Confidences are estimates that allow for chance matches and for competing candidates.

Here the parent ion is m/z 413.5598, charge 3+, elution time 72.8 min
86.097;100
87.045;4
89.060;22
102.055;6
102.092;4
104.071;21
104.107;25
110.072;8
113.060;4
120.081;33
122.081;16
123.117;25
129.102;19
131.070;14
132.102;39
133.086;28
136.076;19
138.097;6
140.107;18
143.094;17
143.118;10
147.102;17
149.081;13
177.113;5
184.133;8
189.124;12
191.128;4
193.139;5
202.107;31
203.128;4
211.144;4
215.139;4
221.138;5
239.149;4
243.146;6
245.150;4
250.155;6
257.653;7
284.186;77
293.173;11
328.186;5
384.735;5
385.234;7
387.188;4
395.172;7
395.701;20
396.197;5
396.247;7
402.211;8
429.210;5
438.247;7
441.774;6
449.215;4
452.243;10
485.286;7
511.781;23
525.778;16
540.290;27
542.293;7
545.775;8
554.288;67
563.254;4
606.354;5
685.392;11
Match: REYNARLFGL (almost certain)
Molecular formula: C56H87N17O15
Calculated mass: 1237.6568 Da
Precursor mass error: +0.7 ppm
Explained intensity: 36%
Bonds covered: 6 of 9
Measured neutral mass: 1237.658 Da
Peak identities: y1 (132.10) | y2 (189.12) | b3 (449.22) | b4 (563.25) | b6^2 (395.70) | b7^2 (452.24) | b8^2 (525.78) | b9^2 (554.29) | b6-NH3^2 (387.19) | b9-NH3^2 (545.78) | immonium L/I (86.10) | immonium E (102.06) | immonium F (120.08) | immonium Y (136.08)

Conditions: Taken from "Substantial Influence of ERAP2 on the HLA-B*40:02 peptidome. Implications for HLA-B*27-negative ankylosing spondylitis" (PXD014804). Biological source: Homo sapiens. Conditions of this sample: strain: HMy2.C1R transfected with HLA-B*40:02; material: B lymphoblastoid cells; extract: HLA class I-bound peptides (W6/32 immunoaffinity, acid elution). The samples were not digested with a protease. Which instrument and fragmentation? Q Exactive and HCD.